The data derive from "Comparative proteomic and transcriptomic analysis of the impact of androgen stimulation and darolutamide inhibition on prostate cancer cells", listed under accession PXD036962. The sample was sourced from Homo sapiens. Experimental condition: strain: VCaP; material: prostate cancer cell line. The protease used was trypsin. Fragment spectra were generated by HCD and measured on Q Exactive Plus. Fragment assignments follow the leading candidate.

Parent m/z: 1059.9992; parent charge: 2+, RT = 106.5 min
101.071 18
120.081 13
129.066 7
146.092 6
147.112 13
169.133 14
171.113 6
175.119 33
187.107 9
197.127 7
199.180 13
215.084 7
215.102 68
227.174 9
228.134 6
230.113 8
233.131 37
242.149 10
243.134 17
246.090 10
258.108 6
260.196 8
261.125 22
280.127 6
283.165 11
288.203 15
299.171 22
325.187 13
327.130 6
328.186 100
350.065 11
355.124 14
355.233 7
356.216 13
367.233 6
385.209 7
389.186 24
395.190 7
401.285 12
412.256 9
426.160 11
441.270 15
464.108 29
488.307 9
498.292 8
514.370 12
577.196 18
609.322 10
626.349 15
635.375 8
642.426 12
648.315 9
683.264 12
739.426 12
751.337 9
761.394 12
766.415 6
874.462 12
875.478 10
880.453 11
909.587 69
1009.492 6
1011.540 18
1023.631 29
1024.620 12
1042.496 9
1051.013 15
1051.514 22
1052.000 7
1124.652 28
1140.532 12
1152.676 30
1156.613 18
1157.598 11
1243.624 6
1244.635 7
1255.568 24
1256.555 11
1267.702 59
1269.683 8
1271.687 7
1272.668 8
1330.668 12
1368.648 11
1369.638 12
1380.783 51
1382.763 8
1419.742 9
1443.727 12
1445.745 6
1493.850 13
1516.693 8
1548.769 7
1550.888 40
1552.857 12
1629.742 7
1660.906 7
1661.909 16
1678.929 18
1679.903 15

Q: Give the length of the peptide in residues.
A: The peptide is 17 residues long.

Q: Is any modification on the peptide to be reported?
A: Yes, the peptide has oxidation on M1.

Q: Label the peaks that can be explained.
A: {"101.071": "imm(Q)", "120.081": "imm(F)", "147.112": "y1", "197.127": "b2-CH4SO", "233.131": "a2", "260.196": "y2", "261.125": "b2", "325.187": "b3-CH4SO", "389.186": "b3", "488.307": "y4", "635.375": "y5", "751.337": "b6", "766.415": "y6", "880.453": "y7", "1009.492": "y8", "1140.532": "y9", "1255.568": "y10", "1368.648": "y11", "1629.742": "y13"}

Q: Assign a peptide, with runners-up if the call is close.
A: M[Oxidation]IQTNFIDMENMFDLLK
Estimated confidence: firm
Competing matches: n/a

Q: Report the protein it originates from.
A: ATP-binding cassette sub-family B member 6 (ABCB6, Q9NP58), residues 553 to 569.